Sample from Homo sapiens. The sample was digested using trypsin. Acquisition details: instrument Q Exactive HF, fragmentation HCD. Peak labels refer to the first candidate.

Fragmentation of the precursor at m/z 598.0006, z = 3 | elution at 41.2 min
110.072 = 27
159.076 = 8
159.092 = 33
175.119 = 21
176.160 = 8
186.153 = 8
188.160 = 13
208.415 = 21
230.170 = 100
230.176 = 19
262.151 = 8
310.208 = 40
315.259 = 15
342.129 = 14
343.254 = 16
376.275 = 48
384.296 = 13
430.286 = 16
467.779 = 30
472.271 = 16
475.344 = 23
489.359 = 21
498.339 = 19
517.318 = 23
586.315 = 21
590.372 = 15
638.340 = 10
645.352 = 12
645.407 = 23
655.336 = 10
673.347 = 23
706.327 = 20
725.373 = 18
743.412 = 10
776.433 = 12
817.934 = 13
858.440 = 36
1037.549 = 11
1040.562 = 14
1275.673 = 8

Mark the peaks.
175.119 -> y1 +R, 310.208 -> y3 2+ +SK(+229.16), 467.779 -> y6 2+ +ISD, 1275.673 -> y9 +PED, 638.340 -> y9 2+, 725.373 -> y11 2+ +SS, 343.254 -> b1 +(+229.16)-I, 430.286 -> b2 +S, 517.318 -> b3 +S, 743.412 -> b5 +PE, 858.440 -> b6 +D, 673.347 -> y10-NH3 2+, 315.259 -> a1, 342.129 -> int. PED, 230.170 -> cleaved tag

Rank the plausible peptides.
* (+229.16)-ISSPEDISDSK(+229.16)R, probability 99%

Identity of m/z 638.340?
The peak at m/z 638.340 belongs to y9 2+, i.e. the last 9 residues (PEDISDSKR), charge 2+.

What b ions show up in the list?
b1, b2, b3, b5 and b6.